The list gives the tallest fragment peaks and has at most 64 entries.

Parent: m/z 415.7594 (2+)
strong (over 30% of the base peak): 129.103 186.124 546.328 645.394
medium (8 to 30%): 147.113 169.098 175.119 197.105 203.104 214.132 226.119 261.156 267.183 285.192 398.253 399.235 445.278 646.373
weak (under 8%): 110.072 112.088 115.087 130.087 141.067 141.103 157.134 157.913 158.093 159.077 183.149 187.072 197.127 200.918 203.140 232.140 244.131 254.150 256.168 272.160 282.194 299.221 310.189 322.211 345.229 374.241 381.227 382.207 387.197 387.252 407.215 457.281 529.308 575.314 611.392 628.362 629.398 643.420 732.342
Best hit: GKVTAINK
Confidence: 99%
Modified residues: none
Chemical formula: C36H67N11O11
Error: +2.5 ppm
Matched intensity: 59%
Bonds covered: 7 of 7
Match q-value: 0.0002
Protein match: HlyD family secretion protein (SAMN02745219_02155, A0A1M6HZN2)
Residues: 322-329
Neutral mass: 829.504 Da
Order not fixed by the main ion series: none
What each peak is:
  129.103 y1-H2O
  130.087 y1-NH3
  147.113 y1
  169.098 b2-NH3
  186.124 b2
  244.131 y2-NH3
  254.150 internal VTA-H2O
  261.156 y2
  267.183 b3-H2O
  272.160 internal VTA
  285.192 b3
  374.241 y3
  387.252 y7^2
  445.278 y4
  457.281 b5
  546.328 y5
  628.362 y6-NH3
  645.394 y6

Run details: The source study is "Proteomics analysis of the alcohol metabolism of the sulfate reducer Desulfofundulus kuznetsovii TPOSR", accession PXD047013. Species sampled: Desulfofundulus sp. TPOSR. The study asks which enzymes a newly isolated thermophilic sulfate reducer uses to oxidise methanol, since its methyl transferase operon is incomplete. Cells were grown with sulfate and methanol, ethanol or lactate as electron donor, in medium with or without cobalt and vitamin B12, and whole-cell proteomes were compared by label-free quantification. The peptides come from proteins digested with trypsin. Tandem mass spectra were obtained on Orbitrap Exploris 480 by means of HCD fragmentation.